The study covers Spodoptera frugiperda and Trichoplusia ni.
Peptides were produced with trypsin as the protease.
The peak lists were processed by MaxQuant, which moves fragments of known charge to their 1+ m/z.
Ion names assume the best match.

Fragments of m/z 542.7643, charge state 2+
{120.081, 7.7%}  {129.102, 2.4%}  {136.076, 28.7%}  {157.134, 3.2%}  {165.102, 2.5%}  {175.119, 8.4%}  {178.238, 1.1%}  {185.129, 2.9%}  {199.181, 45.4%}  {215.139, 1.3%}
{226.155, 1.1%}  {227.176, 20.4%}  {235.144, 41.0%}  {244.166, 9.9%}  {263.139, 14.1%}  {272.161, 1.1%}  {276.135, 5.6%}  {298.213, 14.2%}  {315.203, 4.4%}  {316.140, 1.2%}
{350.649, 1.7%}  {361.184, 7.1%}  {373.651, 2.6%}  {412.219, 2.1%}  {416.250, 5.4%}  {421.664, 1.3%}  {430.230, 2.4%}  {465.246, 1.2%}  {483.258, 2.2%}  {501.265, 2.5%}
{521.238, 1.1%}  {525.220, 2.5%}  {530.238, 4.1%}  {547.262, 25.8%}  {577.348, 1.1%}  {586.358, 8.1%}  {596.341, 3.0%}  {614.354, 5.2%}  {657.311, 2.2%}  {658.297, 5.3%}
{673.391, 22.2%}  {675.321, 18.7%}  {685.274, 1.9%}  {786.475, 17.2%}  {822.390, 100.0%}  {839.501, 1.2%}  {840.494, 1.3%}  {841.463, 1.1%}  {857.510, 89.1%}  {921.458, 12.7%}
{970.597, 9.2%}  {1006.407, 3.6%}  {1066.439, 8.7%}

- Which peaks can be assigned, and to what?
    120.08 immonium F
  136.08 immonium Y
  175.12 y(1)
  235.14 a(2)
  263.14 b(2)
  276.14 int(FQ)
  361.18 y(3)
  521.24 b(4)-17
  530.24 y(4)-17
  547.26 y(4)
  657.31 y(5)-18
  658.30 y(5)-17
  675.32 y(5)
  822.39 y(6)
  921.46 y(7)

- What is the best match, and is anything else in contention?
  1) YVFQWGER	very high